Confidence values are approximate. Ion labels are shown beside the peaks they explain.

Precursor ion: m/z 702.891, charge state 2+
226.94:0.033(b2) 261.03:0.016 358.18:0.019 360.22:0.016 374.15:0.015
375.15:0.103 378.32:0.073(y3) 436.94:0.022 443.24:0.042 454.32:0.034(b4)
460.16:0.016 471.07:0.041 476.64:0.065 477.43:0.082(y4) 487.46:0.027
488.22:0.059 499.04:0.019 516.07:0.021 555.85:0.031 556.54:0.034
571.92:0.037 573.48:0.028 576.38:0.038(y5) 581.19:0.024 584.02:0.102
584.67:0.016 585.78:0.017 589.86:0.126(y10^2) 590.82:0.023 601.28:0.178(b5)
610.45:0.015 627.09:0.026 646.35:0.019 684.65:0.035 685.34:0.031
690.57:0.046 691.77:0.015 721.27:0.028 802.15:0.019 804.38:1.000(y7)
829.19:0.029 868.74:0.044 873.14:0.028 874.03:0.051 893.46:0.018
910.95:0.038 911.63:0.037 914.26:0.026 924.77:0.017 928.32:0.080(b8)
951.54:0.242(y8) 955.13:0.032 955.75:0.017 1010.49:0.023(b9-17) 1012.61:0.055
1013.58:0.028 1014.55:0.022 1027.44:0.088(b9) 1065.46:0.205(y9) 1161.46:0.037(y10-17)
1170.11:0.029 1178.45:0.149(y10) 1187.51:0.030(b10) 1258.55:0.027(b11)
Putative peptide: LLLNFPMVVC[Carbamidomethyl]AK
Confidence in the match: 0.99
Chemical formula: C65H109N15O15S2; Calculated mass: 1403.7669 Da; Share of listed intensity explained: 62%; Cleavages seen: 9 of 11; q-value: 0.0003; Measured neutral mass: 1403.767 Da

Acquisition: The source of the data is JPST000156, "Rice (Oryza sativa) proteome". Source species: Oryza sativa. Shotgun proteogenomics of undifferentiated cultured rice cells to build a proteome database that maps peptides to the rice genome and finds novel gene features. Tryptic digests were analysed unfractionated or after strong cation exchange or isoelectric focusing fractionation. Conditions of this sample: material: undifferentiated cultured cells; extract: tryptic digest. Digest: trypsin. Data acquired on LTQ Orbitrap. The fragment scans are low resolution (about ±0.5 m/z).